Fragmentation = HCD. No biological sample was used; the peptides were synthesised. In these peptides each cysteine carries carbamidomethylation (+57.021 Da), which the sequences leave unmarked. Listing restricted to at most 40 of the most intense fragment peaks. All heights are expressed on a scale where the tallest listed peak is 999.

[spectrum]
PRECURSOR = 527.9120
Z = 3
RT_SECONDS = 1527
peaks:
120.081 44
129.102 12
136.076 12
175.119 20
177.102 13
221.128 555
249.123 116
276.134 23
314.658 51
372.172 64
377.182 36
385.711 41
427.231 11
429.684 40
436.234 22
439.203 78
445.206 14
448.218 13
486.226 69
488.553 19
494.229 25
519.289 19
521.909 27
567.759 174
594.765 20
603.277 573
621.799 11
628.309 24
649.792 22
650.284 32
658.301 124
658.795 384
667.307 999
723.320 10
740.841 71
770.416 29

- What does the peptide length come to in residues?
  The peptide has 12 residues.

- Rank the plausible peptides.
  1. TFQAYLDDCHRR 99%

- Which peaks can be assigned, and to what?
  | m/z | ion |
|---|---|
| 120.081 | F immonium |
| 136.076 | Y immonium |
| 175.119 | y1 |
| 221.128 | a2 |
| 249.123 | b2 |
| 276.134 | int FQ |
| 314.658 | y4^2+ |
| 372.172 | y5^2+ |
| 377.182 | b3 |
| 429.684 | y6^2+ |
| 445.206 | y10^3+ |
| 448.218 | b4 |
| 486.226 | y7^2+ |
| 494.229 | y11^3+ |
| 521.909 | prec-18^3+ |
| 567.759 | y8^2+ |
| 594.765 | y9-17^2+ |
| 603.277 | y9^2+ |
| 628.309 | y4 |
| 658.301 | y10-18^2+ |
| 658.795 | y10-17^2+ |
| 667.307 | y10^2+ |
| 740.841 | y11^2+ |